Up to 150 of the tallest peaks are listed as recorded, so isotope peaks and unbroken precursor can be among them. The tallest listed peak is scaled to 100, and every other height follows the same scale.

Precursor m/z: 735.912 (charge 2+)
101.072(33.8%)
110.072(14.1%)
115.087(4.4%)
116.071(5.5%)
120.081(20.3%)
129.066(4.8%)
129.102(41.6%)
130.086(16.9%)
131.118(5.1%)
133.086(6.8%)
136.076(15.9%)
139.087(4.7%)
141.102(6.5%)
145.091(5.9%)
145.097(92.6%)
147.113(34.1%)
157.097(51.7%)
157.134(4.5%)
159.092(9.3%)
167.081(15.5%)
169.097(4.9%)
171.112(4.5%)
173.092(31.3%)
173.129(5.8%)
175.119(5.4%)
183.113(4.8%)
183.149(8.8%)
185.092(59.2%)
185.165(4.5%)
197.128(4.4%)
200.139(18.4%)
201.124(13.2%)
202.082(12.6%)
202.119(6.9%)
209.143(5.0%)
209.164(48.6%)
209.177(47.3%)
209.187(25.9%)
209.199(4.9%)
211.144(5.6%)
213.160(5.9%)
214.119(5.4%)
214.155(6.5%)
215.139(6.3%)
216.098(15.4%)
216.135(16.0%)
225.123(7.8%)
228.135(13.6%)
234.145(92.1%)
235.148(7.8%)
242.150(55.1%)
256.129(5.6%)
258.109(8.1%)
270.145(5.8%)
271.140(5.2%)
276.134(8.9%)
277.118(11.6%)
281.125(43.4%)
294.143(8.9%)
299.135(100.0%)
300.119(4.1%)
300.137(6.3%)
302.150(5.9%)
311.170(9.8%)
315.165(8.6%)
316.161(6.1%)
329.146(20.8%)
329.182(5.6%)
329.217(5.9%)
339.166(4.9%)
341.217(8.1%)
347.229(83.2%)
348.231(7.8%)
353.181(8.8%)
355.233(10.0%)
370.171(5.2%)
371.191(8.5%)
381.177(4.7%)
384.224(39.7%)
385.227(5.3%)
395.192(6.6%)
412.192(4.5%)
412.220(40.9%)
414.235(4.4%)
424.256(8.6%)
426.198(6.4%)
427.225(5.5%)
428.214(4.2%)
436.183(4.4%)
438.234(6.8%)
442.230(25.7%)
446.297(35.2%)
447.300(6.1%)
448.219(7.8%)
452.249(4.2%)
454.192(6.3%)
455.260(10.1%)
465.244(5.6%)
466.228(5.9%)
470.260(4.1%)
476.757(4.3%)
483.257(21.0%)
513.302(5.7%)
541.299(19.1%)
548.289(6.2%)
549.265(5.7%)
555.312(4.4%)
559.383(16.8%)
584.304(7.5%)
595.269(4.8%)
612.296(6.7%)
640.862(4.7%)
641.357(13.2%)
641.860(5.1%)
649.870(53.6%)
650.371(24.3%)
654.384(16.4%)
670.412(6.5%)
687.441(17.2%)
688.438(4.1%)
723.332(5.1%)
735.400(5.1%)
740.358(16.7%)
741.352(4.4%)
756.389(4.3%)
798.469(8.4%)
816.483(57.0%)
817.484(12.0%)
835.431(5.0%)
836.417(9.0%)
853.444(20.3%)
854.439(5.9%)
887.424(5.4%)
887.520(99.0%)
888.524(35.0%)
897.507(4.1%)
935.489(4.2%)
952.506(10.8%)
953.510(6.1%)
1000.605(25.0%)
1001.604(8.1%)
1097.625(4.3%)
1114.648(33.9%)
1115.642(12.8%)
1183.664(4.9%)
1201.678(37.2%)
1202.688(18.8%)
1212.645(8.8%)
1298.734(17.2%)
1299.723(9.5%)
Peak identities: 101.07 [immonium Q], 129.10 [y1-H2O], 130.09 [y1-NH3], 141.10 [internal AP-CO], 145.10 [a2], 147.11 [y1], 157.10 [internal PS-CO], 167.08 [internal PS-H2O], 169.10 [internal AP], 173.09 [b2], 173.13 [internal LS-CO], 183.11 [internal LS-H2O], 185.09 [internal PS], 185.17 [internal LV-CO], 200.14 [internal NL-CO], 201.12 [internal LS], 202.08 [internal SN], 213.16 [internal LV], 216.14 [y2-H2O], 228.14 [internal NL], 234.15 [y2], 235.15 [y2 13C], 242.15 [a3], 256.13 [internal APS], 258.11 [internal EQ], 270.15 [b3], 281.13 [internal PSN-H2O], 299.14 [internal PSN], 300.14 [internal PSN 13C], 315.17 [internal SNL], 329.15 [internal AEQ], 329.22 [y3-H2O], 339.17 [b4-H2O], 341.22 [internal QLV], 347.23 [y3], 348.23 [y3 13C], 353.18 [internal EQL-H2O], 370.17 [internal APSN], 371.19 [internal EQL], 412.22 [internal PSNL], 428.21 [internal NLAE], 442.23 [internal LAEQ], 446.30 [y4], 447.30 [y4 13C], 454.19 [b5-NH3], 470.26 [internal EQLV], 483.26 [internal PSNLA], 559.38 [y5], 584.30 [b6], 612.30 [internal PSNLAE], 640.86 [y12-H2O++], 641.36 [y12-NH3++], 641.86 [y12-NH3++ 13C], 649.87 [y12++], 650.37 [y12++ 13C], 670.41 [y6-NH3], 687.44 [y6], 688.44 [y6 13C], 798.47 [y7-H2O], 816.48 [y7], 817.48 [y7 13C], 887.52 [y8], 888.52 [y8 13C], 1000.61 [y9], 1001.60 [y9 13C], 1097.63 [y10-NH3], 1114.65 [y10], 1115.64 [y10 13C], 1183.66 [y11-H2O], 1201.68 [y11], 1202.69 [y11 13C], 1298.73 [y12]
Top hit: TAPSNLAEQLVLSK (99%)
Elemental formula: C64H111N17O22
Bonds covered: 12 of 13
Specificity: one end was not made by the enzyme

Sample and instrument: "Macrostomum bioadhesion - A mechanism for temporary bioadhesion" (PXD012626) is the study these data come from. Origin (species): Macrostomum lignano. Sample details: strain: DV1. Digest: trypsin. MS/MS on Q Exactive, fragmentation by HCD.